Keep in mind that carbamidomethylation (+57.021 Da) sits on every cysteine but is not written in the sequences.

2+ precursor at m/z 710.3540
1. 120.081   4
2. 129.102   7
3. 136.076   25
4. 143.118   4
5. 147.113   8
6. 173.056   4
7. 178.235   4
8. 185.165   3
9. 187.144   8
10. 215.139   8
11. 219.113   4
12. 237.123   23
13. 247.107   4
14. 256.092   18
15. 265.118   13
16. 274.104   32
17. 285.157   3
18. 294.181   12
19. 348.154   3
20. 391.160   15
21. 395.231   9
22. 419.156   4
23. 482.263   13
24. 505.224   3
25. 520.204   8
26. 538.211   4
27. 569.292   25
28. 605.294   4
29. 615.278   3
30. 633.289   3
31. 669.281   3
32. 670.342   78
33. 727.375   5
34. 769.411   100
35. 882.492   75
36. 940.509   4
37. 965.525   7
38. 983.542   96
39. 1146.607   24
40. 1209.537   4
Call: GDTYTLVTSSTFK, probability 99%
Molecular formula: C63H98N14O23
Calculated monoisotopic mass: 1418.6929 Da
Backbone bonds with an ion: 11 of 12
Protein match: Fatty acid-binding protein, muscle (LOC113493519, A0A7E5VGA5)
Organism: Trichoplusia ni
Measured neutral mass: 1418.693 Da
Specificity: one end was not made by the enzyme
Residues whose order the peaks leave open: G1-D2
Peak labels: 120.08: F immonium; 129.10: y1-18; 136.08: Y immonium; 147.11: y1; 173.06: b2; 187.14: int(TL-28); 215.14: int(TL); 237.12: int(TY-28); 247.11: int(TY-18); 256.09: b3-18; 265.12: int(TY); 274.10: b3; 294.18: y2; 395.23: y3; 419.16: b4-18; 482.26: y4; 520.20: b5-18; 538.21: b5; 569.29: y5; 633.29: b6-18; 670.34: y6; 769.41: y7; 882.49: y8; 965.53: y9-18; 983.54: y9; 1146.61: y10

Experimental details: Species in the dataset: Spodoptera frugiperda and Trichoplusia ni. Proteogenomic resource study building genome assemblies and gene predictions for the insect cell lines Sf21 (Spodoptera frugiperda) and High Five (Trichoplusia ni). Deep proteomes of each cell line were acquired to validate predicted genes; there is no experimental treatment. Enzyme: trypsin. Fragment peaks have been charge-reduced to 1+ wherever their charge could be determined.